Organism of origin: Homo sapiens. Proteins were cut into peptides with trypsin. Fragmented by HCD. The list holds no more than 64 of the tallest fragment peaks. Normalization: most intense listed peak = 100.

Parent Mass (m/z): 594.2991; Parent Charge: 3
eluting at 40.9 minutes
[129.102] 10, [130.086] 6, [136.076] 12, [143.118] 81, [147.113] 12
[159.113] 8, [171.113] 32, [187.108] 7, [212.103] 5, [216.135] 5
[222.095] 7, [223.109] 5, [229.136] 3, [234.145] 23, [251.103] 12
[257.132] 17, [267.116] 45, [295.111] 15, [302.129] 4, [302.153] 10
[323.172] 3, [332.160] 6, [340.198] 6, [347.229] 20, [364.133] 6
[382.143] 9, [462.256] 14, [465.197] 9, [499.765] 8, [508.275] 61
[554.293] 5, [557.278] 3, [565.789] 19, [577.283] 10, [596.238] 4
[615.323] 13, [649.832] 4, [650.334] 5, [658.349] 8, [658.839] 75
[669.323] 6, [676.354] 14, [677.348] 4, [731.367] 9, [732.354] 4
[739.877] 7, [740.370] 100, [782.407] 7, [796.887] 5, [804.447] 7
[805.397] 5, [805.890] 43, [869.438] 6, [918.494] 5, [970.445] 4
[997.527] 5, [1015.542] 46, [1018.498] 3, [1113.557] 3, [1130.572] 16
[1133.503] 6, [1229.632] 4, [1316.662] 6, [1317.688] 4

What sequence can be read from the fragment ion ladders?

The neutral mass is 1779.875 Da for the 3+ precursor at m/z 594.2991.

For the y series, read from the C-terminus and start from water plus a proton (19.018):
y1 147.113: +128.095 = K
y2 234.145: +87.032 = S
y3 347.229: +113.084 = L/I
y4 462.256: +115.027 = D
y5 577.283: +115.027 = D
y6 676.354: +99.071 = V
y7 804.447: +128.093 = K
y8 918.494: +114.047 = N
y9 1015.542: +97.048 = P
y10 1130.572: +115.030 = perhaps D
y11 1229.632: +99.060 = V
y12 1316.662: +87.030 = S
Remaining mass between the last y ion and MH+: 464.22 = a gap (residues unknown)

b ions in order from the N-terminus, measured from a proton (1.007):
b2 171.113: +170.106 = possibly A + V, or G + L/I
b3 302.153: +131.040 = M

b 302.153 plus y 1316.662 differs from the neutral mass plus two protons by 163.08 = Y

Together the steps give <gap 170.106>MYSV<gap 115.030>PNKVDDLSK, with each open stretch written as its mass. L = Leu or Ile.

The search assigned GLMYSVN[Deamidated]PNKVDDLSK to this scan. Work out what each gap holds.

GL weighs 170.106, for the gap of 170.106.
N[Deamidated] weighs 115.027, for the gap of 115.030.
The whole peptide comes to 1779.871 Da, against 1779.875 measured.

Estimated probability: 99%
Matched peaks: 129.102: y1-H2O, 130.086: y1-NH3, 136.076: imm(Y), 143.118: a2, 147.113: y1, 159.113: int SV-CO, 171.113: b2, 187.108: int SV, 212.103: int PN, 216.135: y2-H2O, 223.109: int YS-CO, 234.145: y2, 251.103: int YS, 267.116: int MY-CO, 295.111: int MY, 302.153: b3, 340.198: int PNK, 347.229: y3, 364.133: int MYS-H2O, 382.143: int MYS, 462.256: y4, 465.197: int YSVN[Deamidated], 499.765: y9-NH3++, 508.275: y9++, 554.293: int PNKVD, 557.278: y10-NH3++, 565.789: y10++, 577.283: y5, 615.323: y11++, 649.832: y12-H2O++, 650.334: y12-H2O++ isotope, 658.839: y12++, 669.323: int PNKVDD, 676.354: y6, 731.367: y13-H2O++, 740.370: y13++, 796.887: y14-H2O++, 804.447: y7, 805.890: y14++, 918.494: y8, 997.527: y9-H2O, 1015.542: y9, 1130.572: y10, 1229.632: y11, 1316.662: y12